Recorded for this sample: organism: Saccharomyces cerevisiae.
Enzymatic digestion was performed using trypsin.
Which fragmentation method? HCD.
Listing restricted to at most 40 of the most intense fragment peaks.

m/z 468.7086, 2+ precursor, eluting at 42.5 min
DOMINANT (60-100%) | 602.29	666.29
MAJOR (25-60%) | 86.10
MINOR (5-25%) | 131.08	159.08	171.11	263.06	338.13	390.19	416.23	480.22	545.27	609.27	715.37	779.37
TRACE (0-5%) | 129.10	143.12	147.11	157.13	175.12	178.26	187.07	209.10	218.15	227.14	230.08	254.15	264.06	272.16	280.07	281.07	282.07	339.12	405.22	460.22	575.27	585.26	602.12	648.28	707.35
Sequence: NDDGSMVAK
Certainty: speculative, 30%
Other possibilities: another sequence or form (fair, 70%)
Peak identities: {"y1-18": 129.10, "y1": 147.11, "y2": 218.15, "b2": 230.08, "y7": 707.35}